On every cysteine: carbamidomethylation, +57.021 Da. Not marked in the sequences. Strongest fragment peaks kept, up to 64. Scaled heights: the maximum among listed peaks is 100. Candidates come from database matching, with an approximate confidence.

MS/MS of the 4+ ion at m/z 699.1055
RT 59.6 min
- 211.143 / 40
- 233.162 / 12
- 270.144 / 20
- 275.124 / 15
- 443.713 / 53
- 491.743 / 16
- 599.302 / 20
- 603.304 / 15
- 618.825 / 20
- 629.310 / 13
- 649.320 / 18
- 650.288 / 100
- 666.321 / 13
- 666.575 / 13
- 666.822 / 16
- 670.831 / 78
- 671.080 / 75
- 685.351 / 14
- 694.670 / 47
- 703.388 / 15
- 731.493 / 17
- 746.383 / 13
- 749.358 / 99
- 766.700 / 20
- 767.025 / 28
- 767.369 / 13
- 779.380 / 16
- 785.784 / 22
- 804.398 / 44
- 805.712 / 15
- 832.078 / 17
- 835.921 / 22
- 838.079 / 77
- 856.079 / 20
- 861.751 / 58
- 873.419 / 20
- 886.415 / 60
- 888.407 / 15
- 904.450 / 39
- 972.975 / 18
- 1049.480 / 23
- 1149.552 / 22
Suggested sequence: LPATLTDHHHLLFTFYHVSCQQK
Reliability: almost certain
Modifications: only the fixed ones | Chemical formula: C128H189N35O34S | Explained intensity: 76% | Backbone bonds with an ion: 14 of 22 | Organism: Mus musculus | Observed mass: 2792.393 Da | Residues whose order the peaks leave open: T6-D7, L12-F15, S19-K23
Labelled peaks: 650.288 is y5; 749.358 is y6; 670.831 is y22⁴⁺; 838.079 is y20³⁺; 671.080 is y22⁴⁺ M+1; 886.415 is y7; 861.751 is y21³⁺; 443.713 is y7²⁺; 694.670 is y16³⁺; 804.398 is y19³⁺; 211.143 is b2; 904.450 is y14²⁺; 1049.480 is y8; 1149.552 is y18²⁺; 835.921 is y13²⁺; 766.700 is y18³⁺; 599.302 is PATLTD internal; 270.144 is PAT internal; 618.825 is b11²⁺; 972.975 is y15²⁺; 779.380 is y12²⁺; 603.304 is y14³⁺; 275.124 is HH internal

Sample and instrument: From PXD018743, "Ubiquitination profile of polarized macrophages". The sample analysed here came from Mus musculus. Conditions of this sample: material: macrophages; treatment: vehicle (PBS); extract: K-ε-GG ubiquitin remnant peptide enrichment. Digested with trypsin. Precursors were fragmented using HCD; instrument: Q Exactive.